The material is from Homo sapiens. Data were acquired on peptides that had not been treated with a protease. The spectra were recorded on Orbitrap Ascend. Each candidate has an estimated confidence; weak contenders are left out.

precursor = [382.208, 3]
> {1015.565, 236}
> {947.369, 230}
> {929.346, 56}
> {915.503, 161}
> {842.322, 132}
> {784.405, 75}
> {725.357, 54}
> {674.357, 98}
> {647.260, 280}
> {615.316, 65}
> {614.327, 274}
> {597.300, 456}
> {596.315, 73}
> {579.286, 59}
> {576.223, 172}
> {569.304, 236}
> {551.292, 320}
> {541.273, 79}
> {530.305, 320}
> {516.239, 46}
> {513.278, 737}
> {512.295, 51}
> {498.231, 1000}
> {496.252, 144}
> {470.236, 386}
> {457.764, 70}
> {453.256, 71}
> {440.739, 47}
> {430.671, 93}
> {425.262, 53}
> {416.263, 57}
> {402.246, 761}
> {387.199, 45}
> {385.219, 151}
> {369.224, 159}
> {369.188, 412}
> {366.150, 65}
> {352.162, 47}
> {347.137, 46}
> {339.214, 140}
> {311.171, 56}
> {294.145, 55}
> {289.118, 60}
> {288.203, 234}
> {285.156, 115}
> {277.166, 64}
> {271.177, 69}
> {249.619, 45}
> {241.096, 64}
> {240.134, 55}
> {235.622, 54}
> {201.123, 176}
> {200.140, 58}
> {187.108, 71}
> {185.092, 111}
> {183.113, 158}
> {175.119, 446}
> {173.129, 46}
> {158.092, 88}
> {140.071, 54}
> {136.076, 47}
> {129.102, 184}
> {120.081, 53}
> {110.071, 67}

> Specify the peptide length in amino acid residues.
9 amino acid residues.

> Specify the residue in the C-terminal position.
R, arginine.

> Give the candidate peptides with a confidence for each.
* ETREVQNLR: secure, 99%

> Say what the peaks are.
158.092: y1-NH3
175.119: y1
249.619: b4-H2O²⁺
271.177: y2-NH3
288.203: y2
369.188: b3-H2O
385.219: y3-NH3
387.199: b3
402.246: y3
457.764: y7²⁺
498.231: b4-H2O
512.295: y4-H2O
513.278: y4-NH3
516.239: b4
530.305: y4
597.300: b5-H2O
615.316: b5
725.357: b6-H2O
1015.565: y8